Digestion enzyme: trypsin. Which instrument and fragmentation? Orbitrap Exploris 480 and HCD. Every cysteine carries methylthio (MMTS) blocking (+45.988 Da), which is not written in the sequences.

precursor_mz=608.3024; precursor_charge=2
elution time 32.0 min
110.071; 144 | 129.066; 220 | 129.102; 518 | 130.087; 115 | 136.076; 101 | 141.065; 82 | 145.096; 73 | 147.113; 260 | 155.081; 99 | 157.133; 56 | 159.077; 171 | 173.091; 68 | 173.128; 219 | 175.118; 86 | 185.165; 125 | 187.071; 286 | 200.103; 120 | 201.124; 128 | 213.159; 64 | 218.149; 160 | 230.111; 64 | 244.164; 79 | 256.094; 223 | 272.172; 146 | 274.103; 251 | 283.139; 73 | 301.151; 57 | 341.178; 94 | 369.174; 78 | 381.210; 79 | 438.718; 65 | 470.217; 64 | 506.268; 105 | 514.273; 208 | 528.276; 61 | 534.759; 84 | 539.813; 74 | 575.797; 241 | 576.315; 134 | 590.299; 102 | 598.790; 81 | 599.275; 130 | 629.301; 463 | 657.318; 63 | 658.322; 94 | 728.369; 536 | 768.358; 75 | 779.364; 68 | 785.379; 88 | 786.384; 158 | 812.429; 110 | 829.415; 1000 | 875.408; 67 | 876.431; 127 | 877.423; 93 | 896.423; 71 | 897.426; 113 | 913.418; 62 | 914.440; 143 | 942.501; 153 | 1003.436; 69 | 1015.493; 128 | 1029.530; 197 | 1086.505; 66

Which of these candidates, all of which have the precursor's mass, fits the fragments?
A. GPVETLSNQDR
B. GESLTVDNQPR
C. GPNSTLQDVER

B (GESLTVDNQPR). The number of matched b and y ions is 2 for A, 10 for B and 2 for C.

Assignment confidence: firm, 99%
Annotation:
m/z 159.08: a2
m/z 173.13: int(SL-CO)
m/z 175.12: y1
m/z 187.07: b2
m/z 201.12: int(SL)
m/z 256.09: b3-H2O
m/z 272.17: y2
m/z 274.10: b3
m/z 369.17: b4-H2O
m/z 506.27: y9-H2O++
m/z 514.27: y4
m/z 629.30: y5
m/z 728.37: y6
m/z 829.42: y7
m/z 942.50: y8
m/z 1029.53: y9